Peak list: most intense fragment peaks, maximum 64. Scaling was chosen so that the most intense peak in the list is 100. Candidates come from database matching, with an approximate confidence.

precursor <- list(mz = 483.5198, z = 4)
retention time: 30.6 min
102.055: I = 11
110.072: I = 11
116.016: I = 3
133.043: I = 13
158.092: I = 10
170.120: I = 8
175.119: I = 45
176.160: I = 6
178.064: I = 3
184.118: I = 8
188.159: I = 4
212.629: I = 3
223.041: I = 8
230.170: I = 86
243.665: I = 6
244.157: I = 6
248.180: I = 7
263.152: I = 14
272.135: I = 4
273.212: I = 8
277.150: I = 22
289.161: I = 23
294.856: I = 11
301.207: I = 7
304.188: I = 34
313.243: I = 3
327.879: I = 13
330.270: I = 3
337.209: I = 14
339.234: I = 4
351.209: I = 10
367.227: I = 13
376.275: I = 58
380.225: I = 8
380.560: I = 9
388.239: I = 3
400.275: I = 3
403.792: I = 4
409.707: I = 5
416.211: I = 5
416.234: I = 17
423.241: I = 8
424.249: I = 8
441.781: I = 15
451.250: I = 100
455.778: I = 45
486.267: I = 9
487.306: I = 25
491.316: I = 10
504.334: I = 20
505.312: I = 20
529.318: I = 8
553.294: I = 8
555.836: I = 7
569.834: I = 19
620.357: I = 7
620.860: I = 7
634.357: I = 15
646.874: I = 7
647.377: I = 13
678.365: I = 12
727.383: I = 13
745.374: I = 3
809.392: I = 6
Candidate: [+229.1629]-HGEK[+229.1629]VEEC[+57.0215]QK[+229.1629], probability 99%
Molecular formula: C74[13C]12H142N19[15N]3O25S | Monoisotopic mass: 1930.0551 Da | Precursor mass error: -2.6 ppm | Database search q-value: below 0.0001 | Protein's organism: Mus musculus | Measured neutral mass: 1930.050 Da | Order not shown by the fragments: none
Fragment assignments: 376.275 (y1) | 504.334 (y2) | 367.227 (b1) | 184.118 (b1 2+) | 424.249 (b2) | 212.629 (b2 2+) | 553.294 (b3) | 277.150 (b3 2+) | 455.778 (b4 2+) | 304.188 (b4 3+) | 505.312 (b5 2+) | 337.209 (b5 3+) | 569.834 (b6 2+) | 380.225 (b6 3+) | 634.357 (b7 2+) | 423.241 (b7 3+) | 487.306 (y2-NH3) | 244.157 (y2-NH3 2+) | 339.234 (a1) | 102.055 (imm(E)) | 110.072 (imm(H)) | 133.043 (imm(C(cam))) | 230.170 (tag ion) | 380.560 (b6 3+ 13C)

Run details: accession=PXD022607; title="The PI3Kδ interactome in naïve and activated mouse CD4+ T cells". The sample was taken from Mus musculus. Experimental condition: material: CD4+ T cell blasts; extract: streptavidin affinity purification; mixed: p110δ-AviTag vs control pull-down, unstimulated vs TCR-stimulated. Proteins were subjected to digestion with trypsin. Recorded with HCD fragmentation (instrument: Q Exactive Plus).